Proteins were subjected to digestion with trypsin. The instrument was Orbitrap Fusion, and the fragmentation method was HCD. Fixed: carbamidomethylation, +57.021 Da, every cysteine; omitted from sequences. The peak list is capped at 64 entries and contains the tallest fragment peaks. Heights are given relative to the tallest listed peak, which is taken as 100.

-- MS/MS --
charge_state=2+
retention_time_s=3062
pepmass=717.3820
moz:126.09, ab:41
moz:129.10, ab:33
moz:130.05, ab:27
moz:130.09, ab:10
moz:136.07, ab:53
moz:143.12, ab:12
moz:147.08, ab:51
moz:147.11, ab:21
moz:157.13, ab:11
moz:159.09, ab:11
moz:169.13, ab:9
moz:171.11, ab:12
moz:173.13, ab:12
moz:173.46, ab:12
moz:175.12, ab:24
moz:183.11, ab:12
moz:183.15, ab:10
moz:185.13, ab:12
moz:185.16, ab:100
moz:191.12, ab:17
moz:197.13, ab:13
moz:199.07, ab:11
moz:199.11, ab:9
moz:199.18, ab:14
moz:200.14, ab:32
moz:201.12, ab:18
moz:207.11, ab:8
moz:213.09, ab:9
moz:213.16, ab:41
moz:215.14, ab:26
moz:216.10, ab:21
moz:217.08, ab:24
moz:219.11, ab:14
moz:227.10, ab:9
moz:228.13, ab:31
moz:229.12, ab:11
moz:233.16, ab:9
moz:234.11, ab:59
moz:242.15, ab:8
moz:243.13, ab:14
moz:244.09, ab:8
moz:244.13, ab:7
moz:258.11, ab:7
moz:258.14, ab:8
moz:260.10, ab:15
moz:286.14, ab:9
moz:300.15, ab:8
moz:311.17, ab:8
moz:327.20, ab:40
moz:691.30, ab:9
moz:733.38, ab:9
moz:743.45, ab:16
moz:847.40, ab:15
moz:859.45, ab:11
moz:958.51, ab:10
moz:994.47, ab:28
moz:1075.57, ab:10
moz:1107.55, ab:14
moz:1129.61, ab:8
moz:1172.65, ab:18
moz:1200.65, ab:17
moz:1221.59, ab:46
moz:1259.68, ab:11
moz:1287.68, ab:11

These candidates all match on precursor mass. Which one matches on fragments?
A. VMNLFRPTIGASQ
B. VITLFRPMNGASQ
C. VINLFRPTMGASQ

It's C: VINLFRPTMGASQ.

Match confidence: 99%
Assigned peaks:
147.08,y1
234.11,y2
691.30,y7
847.40,y8
994.47,y9
1107.55,y10
1221.59,y11
213.16,b2
327.20,b3
743.45,b6
1129.61,b10
1200.65,b11
1287.68,b12
130.05,y1-NH3
216.10,y2-H2O
217.08,y2-NH3
185.16,a2
1172.65,a11
1259.68,a12
171.11,internal PT-CO
199.11,internal PT
200.14,internal IN-CO
228.13,internal IN
260.10,internal MGA